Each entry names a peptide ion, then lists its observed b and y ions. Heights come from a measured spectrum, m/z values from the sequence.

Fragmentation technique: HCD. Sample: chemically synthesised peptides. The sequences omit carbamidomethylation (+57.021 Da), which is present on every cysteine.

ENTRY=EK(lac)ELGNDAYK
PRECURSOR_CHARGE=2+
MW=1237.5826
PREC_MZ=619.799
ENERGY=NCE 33
Ion m/z	RelativeIntensity [%]	Ion
147.113	27	y1+
310.176	28	y2+
315.161	4	b5++
330.166	24	b2+
372.182	1	b6++
381.213	22	y3+
459.209	12	b3+
496.240	14	y4+
555.277	4	y9++
610.283	10	y5+
667.305	100	y6+
780.389	71	y7+
909.431	83	y8+
1092.484	1	b9+
1109.547	2	y9+

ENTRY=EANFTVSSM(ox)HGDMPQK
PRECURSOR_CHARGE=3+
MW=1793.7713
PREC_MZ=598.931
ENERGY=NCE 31
Ion m/z	RelativeIntensity [%]	Ion
138.089	1	y2++
147.113	48	y1+
201.087	36	b2+
275.171	13	y2+
315.130	24	b3+
372.224	72	y3+
406.690	16	y7++
462.198	12	b4+
480.207	11	y8++
503.265	47	y4+
523.723	33	y9++
563.246	7	b5+
567.239	100	y10++
589.251	1	b11++
616.774	67	y11++
618.292	7	y5+
646.764	1	b12++
667.297	79	y12++
675.313	32	y6+
712.284	1	b13++
740.832	25	y13++
797.853	10	y14++
812.372	34	y7+
833.372	4	y15++
836.378	2	b8+
959.407	10	y8+
1046.439	12	y9+
1133.471	23	y10+
1232.540	6	y11+
1333.588	2	y12+

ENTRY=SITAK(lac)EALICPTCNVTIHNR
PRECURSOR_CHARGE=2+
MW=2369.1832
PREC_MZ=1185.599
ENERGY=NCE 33
Ion m/z	RelativeIntensity [%]	Ion
175.119	36	y1+
201.123	31	b2+
289.162	33	y2+
302.171	45	b3+
373.208	53	b4+
426.221	100	y3+
539.305	22	y4+
573.324	18	b5+
640.353	60	y5+
702.367	16	b6+
773.404	56	b7+
853.464	22	y7+
886.488	23	b8+

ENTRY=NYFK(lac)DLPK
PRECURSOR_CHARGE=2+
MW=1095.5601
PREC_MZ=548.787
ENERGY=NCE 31
Ion m/z	RelativeIntensity [%]	Ion
147.113	31	y1+
244.166	59	y2+
278.114	18	b2+
313.153	3	b4++
336.700	1	y5++
357.250	12	y3+
410.234	4	y6++
425.182	8	b3+
472.277	16	y4+
491.766	6	y7++
672.393	32	y5+
819.461	100	y6+
853.409	1	b6+
982.524	9	y7+

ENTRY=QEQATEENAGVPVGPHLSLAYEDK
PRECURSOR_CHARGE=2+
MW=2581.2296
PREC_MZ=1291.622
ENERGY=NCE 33
Ion m/z	RelativeIntensity [%]	Ion
147.113	6	y1+
258.108	12	b2+
262.140	11	y2+
386.167	16	b3+
391.182	5	y3+
457.204	7	b4+
554.246	16	y4+
558.252	3	b5+
625.283	12	y5+
687.294	6	b6+
713.372	6	y13++
738.367	5	y6+
816.337	5	b7+
825.399	18	y7+
938.483	12	y8+
1075.542	7	y9+
1157.507	5	b11+
1172.595	13	y10+
1229.616	33	y11+
1328.684	5	y12+
1425.737	100	y13+
1524.806	4	y14+
1581.827	15	y15+
1652.864	7	y16+
1766.907	5	y17+
1895.950	3	y18+

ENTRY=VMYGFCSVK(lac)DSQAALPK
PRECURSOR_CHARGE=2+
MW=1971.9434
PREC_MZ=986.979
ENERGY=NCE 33
Ion m/z	RelativeIntensity [%]	Ion
147.113	26	y1+
231.116	39	b2+
244.166	100	y2+
357.250	18	y3+
394.180	6	b3+
428.287	14	y4+
451.201	6	b4+
499.324	15	y5+
714.414	18	y7+
829.441	27	y8+
1029.557	49	y9+
1128.626	14	y10+
1215.658	43	y11+
1579.778	11	y14+

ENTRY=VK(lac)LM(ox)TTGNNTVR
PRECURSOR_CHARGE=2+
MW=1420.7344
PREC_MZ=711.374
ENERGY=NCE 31
Ion m/z	RelativeIntensity [%]	Ion
175.119	24	y1+
300.192	100	b2+
375.235	4	y3+
413.276	29	b3+
489.278	4	y4+
560.311	6	b4+
603.321	11	y5+
660.342	14	y6+
661.359	13	b5+
661.840	3	y11++
761.390	24	y7+
862.438	63	y8+
1009.473	33	y9+
1122.557	24	y10+
1322.673	3	y11+

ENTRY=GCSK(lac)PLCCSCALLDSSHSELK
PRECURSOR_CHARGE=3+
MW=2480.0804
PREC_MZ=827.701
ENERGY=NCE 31
Ion m/z	RelativeIntensity [%]	Ion
147.113	41	y1+
218.059	1	b2+
260.197	41	y2+
305.091	7	b3+
307.169	4	y5++
350.685	1	y6++
389.239	10	y3+
394.201	1	y7++
438.191	7	b7++
451.714	5	y8++
476.271	49	y4+
505.208	7	b4+
508.256	5	y9++
564.798	6	y10++
600.317	7	y11++
613.330	15	y5+
677.256	2	b11++
700.362	18	y6+
715.344	2	b6+
787.394	82	y7+
803.864	2	y14++
875.375	3	b7+
883.879	2	y15++
902.421	100	y8+
934.886	2	b16++
940.421	2	y16++
988.947	37	y17++
1015.505	81	y9+
1128.589	36	y10+
1199.627	31	y11+
1694.700	1	b14+

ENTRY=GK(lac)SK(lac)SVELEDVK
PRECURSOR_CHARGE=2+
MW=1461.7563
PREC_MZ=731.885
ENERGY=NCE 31
Ion m/z	RelativeIntensity [%]	Ion
147.113	34	y1+
246.181	28	y2+
258.145	100	b2+
345.177	52	b3+
361.208	25	y3+
487.264	4	b8++
490.251	16	y4+
545.293	10	b4+
559.801	4	y9++
603.335	35	y5+
632.325	6	b5+
831.446	20	y7+
860.436	1	b7+
918.478	48	y8+
973.520	5	b8+
1118.594	15	y9+
1205.626	75	y10+
1217.590	1	b10+

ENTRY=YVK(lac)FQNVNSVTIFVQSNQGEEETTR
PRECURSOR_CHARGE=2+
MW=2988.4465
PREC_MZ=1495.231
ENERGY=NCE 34
Ion m/z	RelativeIntensity [%]	Ion
175.119	51	y1+
377.214	30	y3+
463.255	100	b3+
635.299	24	y5+
821.364	35	y7+
1278.556	75	y11+
1377.624	34	y12+
1524.693	83	y13+
1738.824	51	y15+

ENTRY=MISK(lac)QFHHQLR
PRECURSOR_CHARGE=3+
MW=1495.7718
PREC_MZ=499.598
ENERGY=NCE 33
Ion m/z	RelativeIntensity [%]	Ion
175.119	22	y1+
245.132	8	b2+
277.164	5	y4++
288.203	11	y2+
332.164	2	b3+
345.693	9	y5++
416.262	19	y3+
419.228	5	y6++
483.257	7	y7++
553.320	48	y4+
583.315	17	y8++
626.831	100	y9++
683.373	20	y10++
690.379	37	y5+
837.448	31	y6+
965.506	30	y7+
1252.655	1	y9+

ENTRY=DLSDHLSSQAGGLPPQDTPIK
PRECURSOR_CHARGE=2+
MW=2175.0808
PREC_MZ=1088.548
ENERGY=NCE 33
Ion m/z	RelativeIntensity [%]	Ion
147.113	20	y1+
357.250	30	y3+
458.297	25	y4+
568.236	46	b5+
573.324	10	y5+
681.320	41	b6+
768.352	17	b7+
798.436	19	y7+
855.384	7	b8+
895.488	100	y8+
983.443	8	b9+
1122.615	16	y11+
1168.523	22	b12+
1193.652	10	y12+
1281.607	50	b13+
1378.660	8	b14+

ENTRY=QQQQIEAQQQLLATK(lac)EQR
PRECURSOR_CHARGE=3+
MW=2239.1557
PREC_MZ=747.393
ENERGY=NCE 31
Ion m/z	RelativeIntensity [%]	Ion
175.119	40	y1+
257.124	44	b2+
303.178	8	y2+
367.196	7	y5++
385.183	9	b3+
432.220	16	y3+
459.256	3	y7++
513.242	6	b4+
515.798	9	y8++
626.326	30	b5+
632.336	23	y4+
733.384	32	y5+
755.368	24	b6+
804.421	100	y6+
826.405	16	b7+
917.505	47	y7+
954.464	6	b8+
1030.589	40	y8+
1158.648	8	y9+
1210.581	3	b10+
1323.665	2	b11+

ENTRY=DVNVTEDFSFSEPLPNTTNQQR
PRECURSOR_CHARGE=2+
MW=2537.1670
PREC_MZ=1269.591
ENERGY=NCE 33
Ion m/z	RelativeIntensity [%]	Ion
175.119	13	y1+
215.103	18	b2+
329.146	27	b3+
428.214	15	b4+
545.279	15	y4+
747.374	12	y6+
958.470	100	y8+
1168.607	100	y10+
1297.650	19	y11+
1384.682	32	y12+
1531.750	19	y13+
1618.782	21	y14+